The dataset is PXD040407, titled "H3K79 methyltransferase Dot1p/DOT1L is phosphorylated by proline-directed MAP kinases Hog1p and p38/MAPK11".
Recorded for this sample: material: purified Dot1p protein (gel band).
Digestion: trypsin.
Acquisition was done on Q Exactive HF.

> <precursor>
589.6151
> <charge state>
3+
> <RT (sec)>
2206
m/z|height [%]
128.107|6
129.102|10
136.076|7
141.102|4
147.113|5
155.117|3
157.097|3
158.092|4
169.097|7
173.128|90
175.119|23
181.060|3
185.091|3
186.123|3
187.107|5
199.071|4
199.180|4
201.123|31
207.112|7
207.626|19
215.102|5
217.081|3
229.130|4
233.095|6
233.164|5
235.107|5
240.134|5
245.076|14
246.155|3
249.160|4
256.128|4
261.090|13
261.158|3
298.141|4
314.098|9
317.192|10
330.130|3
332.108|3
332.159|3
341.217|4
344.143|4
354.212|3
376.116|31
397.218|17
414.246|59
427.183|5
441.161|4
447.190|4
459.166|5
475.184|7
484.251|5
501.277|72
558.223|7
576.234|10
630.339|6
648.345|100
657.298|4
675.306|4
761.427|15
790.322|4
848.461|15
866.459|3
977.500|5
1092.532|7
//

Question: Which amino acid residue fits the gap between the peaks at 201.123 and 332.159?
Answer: Here the gap is 131.036, a match for methionine (M) with its residue mass of 131.040.

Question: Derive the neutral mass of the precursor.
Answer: The calculation (m/z − 1.00728) × 3 returns 1765.823 Da.

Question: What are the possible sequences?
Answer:
* TVMEDVDESLFSPAAR | 0.99

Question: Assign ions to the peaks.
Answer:
int PA-CO: 141.102
int SP-CO: 157.097
y1-NH3+: 158.092
int PA: 169.097
a2+: 173.128
y1+: 175.119
int SP: 185.091
int DV-CO: 187.107
int ES-H2O: 199.071
b2+: 201.123
int FS-CO: 207.112
y4++: 207.626
int DV: 215.102
int ES: 217.081
y2-NH3+: 229.130
int ME-CO: 233.095
int LF-CO: 233.164
int FS: 235.107
int PAA: 240.134
int ED: 245.076
y2+: 246.155
int SPA: 256.128
int ME: 261.090
int LF: 261.158
int DES-H2O: 314.098
y3+: 317.192
int DVD: 330.130
int DES: 332.108
b3+: 332.159
int EDV: 344.143
int MED: 376.116
y4-NH3+: 397.218
y4+: 414.246
int VMED: 475.184
y5-NH3+: 484.251
y5+: 501.277
b5-H2O+: 558.223
b5+: 576.234
y6-H2O+: 630.339
y6+: 648.345
b6+: 675.306
y7+: 761.427
b7+: 790.322
y8+: 848.461
y9+: 977.500
y10+: 1092.532

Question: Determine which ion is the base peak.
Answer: For m/z 648.345, the assignment is y6+: the last 6 residues (FSPAAR), charge 1+.